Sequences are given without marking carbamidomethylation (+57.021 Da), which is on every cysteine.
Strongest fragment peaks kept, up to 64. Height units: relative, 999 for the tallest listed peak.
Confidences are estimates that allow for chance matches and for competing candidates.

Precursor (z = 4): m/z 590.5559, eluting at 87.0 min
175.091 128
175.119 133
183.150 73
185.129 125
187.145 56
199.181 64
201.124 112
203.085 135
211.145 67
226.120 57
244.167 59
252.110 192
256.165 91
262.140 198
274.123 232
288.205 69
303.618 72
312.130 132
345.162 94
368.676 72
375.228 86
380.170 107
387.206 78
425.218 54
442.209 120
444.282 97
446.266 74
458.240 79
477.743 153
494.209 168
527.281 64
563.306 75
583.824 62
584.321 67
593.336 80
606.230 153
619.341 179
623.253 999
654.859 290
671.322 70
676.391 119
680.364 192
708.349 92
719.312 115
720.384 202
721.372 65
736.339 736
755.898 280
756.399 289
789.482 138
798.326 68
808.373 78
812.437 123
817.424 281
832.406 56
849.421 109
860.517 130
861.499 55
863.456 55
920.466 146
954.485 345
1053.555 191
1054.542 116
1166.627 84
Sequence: NHQNEIIAMAALVHHSFALDK
Chance of being right: 0.99
PTMs: none
Elemental formula: C104H163N31O30S
Mass error: +1.8 ppm
Matched intensity: 80%
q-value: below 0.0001
From protein: DNA polymerase alpha catalytic subunit (POLA1, P09884)
Residues whose order the peaks leave open: N1-H2, D20-K21
Matched peaks:
623.25	b5
736.34	b6
954.49	y8
654.86	y12^2
756.40	y14^2 isotope
817.42	y7
755.90	y14^2
274.12	internal AMA
720.38	y13^2
262.14	y2
252.11	b2
680.36	y6
1053.56	y9
619.34	y11^2
494.21	b4
477.74	y8^2
606.23	b5-NH3
920.47	b8
203.09	internal AM
312.13	b5^2
175.09	internal AM-CO
185.13	internal IA
812.44	y15^2
1054.54	y19^2
719.31	b6-NH3
849.42	b7
380.17	b3
345.16	internal AMAA
708.35	a6
256.17	internal AAL
375.23	y3
1166.63	y10
593.34	y5
387.21	internal IAMA
446.27	y4
303.62	b5-NH3^2
368.68	b6^2
584.32	y10^2 isotope
527.28	y9^2
583.82	y10^2
832.41	b7-NH3
425.22	b7^2

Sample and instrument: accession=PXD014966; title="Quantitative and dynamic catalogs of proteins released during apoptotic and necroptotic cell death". Organism: Homo sapiens. Sample conditions: time: 7 h; method: label-free. For digestion, trypsin was used. Fragmentation type: HCD.